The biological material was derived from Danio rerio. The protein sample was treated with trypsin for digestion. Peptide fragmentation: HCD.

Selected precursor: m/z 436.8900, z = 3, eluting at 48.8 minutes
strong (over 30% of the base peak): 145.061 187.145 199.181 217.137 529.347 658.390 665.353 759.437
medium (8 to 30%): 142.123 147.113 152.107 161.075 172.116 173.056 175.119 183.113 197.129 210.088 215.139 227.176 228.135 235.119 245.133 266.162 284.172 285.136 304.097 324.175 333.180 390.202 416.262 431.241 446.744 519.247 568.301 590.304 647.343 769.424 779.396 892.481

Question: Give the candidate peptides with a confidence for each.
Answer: N(+0.98)GMILNPHFHK [0.98]

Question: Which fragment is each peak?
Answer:
mz,ion
145.06,a2
147.11,y1
173.06,b2
266.16,y2-18
284.17,y2
304.10,b3
333.18,y5(2+)
390.20,y6(2+)
431.24,y3
446.74,y7(2+)
519.25,internal PHFH
568.30,y4
665.35,y5
779.40,y6
892.48,y7